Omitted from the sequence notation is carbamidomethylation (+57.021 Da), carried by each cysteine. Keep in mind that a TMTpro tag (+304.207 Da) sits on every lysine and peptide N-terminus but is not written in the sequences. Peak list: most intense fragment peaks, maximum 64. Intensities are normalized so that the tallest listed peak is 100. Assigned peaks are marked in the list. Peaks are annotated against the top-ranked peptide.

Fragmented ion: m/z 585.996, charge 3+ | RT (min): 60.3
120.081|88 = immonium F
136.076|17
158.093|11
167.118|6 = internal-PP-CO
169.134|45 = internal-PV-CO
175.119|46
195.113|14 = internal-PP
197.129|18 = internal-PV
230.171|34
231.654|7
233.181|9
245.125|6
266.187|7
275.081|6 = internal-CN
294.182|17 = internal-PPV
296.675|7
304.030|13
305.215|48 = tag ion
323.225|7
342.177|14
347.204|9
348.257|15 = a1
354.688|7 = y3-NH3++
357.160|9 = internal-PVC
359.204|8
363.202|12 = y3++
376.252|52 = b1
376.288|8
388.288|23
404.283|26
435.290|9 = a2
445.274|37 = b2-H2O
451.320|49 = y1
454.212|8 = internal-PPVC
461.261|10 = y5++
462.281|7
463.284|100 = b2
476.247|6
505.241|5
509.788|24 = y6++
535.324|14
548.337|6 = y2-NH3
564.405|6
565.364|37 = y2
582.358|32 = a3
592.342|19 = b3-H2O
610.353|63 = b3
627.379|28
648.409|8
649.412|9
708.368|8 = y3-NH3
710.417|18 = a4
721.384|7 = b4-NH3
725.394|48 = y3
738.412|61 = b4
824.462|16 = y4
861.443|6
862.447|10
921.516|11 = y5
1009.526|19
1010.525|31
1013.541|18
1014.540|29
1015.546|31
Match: ASFQPPVCNK
P(correct): 0.99
PTMs: only the fixed ones | Calculated monoisotopic mass: 1754.9635 Da | Explained intensity: 65% | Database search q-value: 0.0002 | From protein: 3-hydroxyanthranilate 3,4-dioxygenase (Haao, P46953) | Location: 16-25 | Order not shown by the fragments: none

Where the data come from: Sample species: Rattus norvegicus. Sample details: strain: Wistar (RjHan:WI), male; material: liver; fraction: 1. Proteins were subjected to digestion with trypsin. How were the spectra acquired? On Q Exactive HF, using HCD.